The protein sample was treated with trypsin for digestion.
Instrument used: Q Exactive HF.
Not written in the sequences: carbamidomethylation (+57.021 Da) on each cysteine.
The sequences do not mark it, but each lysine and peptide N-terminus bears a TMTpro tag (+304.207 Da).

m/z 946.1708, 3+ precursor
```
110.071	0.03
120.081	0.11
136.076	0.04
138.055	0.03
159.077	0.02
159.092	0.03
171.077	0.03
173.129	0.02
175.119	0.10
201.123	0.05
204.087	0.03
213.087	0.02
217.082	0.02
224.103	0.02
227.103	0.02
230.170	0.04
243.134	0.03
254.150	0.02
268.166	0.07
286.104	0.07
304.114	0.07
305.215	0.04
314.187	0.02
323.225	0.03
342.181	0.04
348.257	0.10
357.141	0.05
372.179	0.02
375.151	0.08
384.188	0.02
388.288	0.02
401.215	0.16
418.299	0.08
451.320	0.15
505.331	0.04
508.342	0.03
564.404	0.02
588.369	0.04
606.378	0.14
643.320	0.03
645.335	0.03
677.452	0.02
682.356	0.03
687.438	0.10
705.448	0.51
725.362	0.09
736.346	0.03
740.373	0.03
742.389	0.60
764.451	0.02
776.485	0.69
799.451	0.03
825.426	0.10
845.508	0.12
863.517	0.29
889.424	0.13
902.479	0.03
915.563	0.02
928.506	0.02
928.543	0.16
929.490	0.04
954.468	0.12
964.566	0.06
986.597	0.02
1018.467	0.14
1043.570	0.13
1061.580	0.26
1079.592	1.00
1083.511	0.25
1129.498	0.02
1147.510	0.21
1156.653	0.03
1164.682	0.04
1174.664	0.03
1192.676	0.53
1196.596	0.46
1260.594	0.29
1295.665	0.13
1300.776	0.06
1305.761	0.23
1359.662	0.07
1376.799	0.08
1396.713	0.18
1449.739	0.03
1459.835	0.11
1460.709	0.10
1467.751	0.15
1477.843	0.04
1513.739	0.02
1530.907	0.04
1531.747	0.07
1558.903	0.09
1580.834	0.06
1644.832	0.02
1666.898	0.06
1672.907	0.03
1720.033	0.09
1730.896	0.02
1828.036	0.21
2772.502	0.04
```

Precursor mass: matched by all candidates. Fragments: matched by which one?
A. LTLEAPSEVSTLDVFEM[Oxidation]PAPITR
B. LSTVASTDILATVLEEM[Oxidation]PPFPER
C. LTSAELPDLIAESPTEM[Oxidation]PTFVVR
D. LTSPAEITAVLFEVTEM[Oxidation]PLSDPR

B, which is LSTVASTDILATVLEEM[Oxidation]PPFPER. Number of matched b and y ions: 4 for A, 24 for B, 4 for C and 3 for D.

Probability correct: 99%
Ion assignments: 120.081 imm(F), 159.077 internal AS, 173.129 internal TV-CO, 175.119 y1, 201.123 internal TV, 217.082 internal TD, 227.103 internal PE, 243.134 internal LE, 286.104 internal STD-H2O, 304.114 internal STD, 305.215 tag ion, 342.181 internal PPF, 372.179 internal LEE, 375.151 internal ASTD, 384.188 y3-NH3, 401.215 y3, 418.299 b1, 505.331 b2, 588.369 b3-H2O, 606.378 b3, 645.335 y5, 677.452 a4, 687.438 b4-H2O, 705.448 b4, 725.362 y6-NH3, 742.389 y6, 776.485 b5, 825.426 y7-CH4SO, 845.508 b6-H2O, 863.517 b6, 889.424 y7, 954.468 y8-CH4SO, 964.566 b7, 1018.467 y8, 1061.580 b8-H2O, 1079.592 b8, 1083.511 y9-CH4SO, 1129.498 y9-H2O, 1147.510 y9, 1164.682 a9, 1174.664 b9-H2O, 1192.676 b9, 1196.596 y10-CH4SO, 1260.594 y10, 1295.665 y11-CH4SO, 1305.761 b10, 1359.662 y11, 1376.799 b11, 1396.713 y12-CH4SO, 1459.835 b12-H2O, 1460.709 y12, 1467.751 y13-CH4SO, 1477.843 b12, 1513.739 y13-H2O, 1531.747 y13, 1558.903 b13-H2O, 1580.834 y14-CH4SO, 1644.832 y14